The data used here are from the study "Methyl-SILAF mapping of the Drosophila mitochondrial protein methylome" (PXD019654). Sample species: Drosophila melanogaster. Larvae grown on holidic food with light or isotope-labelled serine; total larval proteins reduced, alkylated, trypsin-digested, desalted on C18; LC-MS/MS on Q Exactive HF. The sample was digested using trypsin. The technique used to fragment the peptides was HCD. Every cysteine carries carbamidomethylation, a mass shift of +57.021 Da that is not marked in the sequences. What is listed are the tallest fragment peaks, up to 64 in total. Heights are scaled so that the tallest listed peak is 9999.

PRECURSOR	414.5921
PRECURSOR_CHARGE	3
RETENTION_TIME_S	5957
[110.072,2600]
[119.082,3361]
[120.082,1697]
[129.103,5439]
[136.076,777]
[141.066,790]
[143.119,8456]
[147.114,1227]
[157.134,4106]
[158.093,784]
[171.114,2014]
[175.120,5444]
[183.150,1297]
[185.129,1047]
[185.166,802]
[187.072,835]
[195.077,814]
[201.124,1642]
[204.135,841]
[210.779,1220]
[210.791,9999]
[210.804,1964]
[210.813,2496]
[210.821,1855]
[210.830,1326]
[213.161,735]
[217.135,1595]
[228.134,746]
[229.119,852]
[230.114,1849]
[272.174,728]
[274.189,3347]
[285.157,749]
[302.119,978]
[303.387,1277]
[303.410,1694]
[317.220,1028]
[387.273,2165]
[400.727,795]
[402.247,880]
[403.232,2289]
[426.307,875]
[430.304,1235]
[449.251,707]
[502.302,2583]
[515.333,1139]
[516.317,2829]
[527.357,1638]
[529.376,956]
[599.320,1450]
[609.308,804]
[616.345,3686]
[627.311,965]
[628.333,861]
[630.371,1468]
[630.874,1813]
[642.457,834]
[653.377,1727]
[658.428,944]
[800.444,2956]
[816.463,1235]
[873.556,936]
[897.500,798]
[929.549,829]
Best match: AIKLTVNDLVR
Match probability: 0.99
Modifications: none
Elemental formula: C55H100N16O16
Calculated monoisotopic mass: 1240.7503 Da
Explained intensity: 25%
Backbone bonds with an ion: 9 of 10
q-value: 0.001
Order not fixed by the main ion series: A1-I2
Peaks accounted for: y1 = 175.120 | y2 = 274.189 | y3 = 387.273 | y4 = 502.302 | y5 = 616.345 | y7 = 816.463 | y8 = 929.549 | b2 = 185.129 | b4 = 426.307 | b5 = 527.357 | y1-NH3 = 158.093 | y5-NH3 = 599.320 | a2 = 157.134